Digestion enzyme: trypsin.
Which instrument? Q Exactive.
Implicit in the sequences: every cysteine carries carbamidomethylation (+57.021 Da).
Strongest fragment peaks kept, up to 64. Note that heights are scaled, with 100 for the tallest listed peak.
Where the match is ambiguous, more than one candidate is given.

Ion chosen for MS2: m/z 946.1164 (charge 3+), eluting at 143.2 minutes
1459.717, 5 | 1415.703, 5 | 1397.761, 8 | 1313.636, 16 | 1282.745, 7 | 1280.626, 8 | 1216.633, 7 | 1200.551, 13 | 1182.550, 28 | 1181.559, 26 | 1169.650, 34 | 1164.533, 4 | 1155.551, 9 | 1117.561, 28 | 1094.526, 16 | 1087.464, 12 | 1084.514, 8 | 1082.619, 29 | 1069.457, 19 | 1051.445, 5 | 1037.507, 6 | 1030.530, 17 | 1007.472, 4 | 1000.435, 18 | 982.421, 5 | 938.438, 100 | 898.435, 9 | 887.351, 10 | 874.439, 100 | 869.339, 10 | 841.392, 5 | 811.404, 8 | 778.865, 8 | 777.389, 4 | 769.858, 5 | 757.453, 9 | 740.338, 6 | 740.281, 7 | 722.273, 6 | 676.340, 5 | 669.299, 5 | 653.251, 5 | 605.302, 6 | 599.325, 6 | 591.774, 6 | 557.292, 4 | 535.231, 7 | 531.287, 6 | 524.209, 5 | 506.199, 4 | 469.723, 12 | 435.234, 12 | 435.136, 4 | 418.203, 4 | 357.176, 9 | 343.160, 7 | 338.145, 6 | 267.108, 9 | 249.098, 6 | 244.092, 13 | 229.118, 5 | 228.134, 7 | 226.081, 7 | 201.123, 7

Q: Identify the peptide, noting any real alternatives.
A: EHAADESFLSLLNEVSGVPTASM(+15.99)PYR [0.99]

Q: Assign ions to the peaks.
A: 874.439 is y8-64, 938.438 is y8, 1182.550 is b11-18, 1117.561 is y11-64, 1181.559 is y11, 1069.457 is b10-18, 1000.435 is b9, 1030.530 is y10-64, 1313.636 is b12, 1094.526 is y10, 244.092 is int NE, 1200.551 is b11, 469.723 is y8^2+, 435.234 is y3, 1087.464 is b10, 887.351 is b8, 869.339 is b8-18, 357.176 is int LNE, 267.108 is b2, 778.865 is b14^2+, 1280.626 is y12, 535.231 is b10-18^2+, 201.123 is int LS, 226.081 is int NE-18, 228.134 is int LN, 1216.633 is y12-64, 740.281 is b7, 343.160 is int NEV, 338.145 is b3, 740.338 is y6, 605.302 is y5-64, 591.774 is b11-18^2+, 722.273 is b7-18, 249.098 is b2-18, 1037.507 is y9, 669.299 is y5, 841.392 is y7, 982.421 is b9-18, 524.209 is b5, 653.251 is b6, 1459.717 is y14-64, 676.340 is y6-64, 229.118 is int EV, 769.858 is b14-18^2+, 506.199 is b5-18, 1164.533 is y11-17, 777.389 is y7-64, 418.203 is y3-17

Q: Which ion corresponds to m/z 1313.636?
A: Peak at m/z 1313.636, assigned b12: the first 12 residues (EHAADESFLSLL), charge 1+.

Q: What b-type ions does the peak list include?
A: b2, b3, b5, b6, b7, b8, b9, b10, b11, b12 and b14.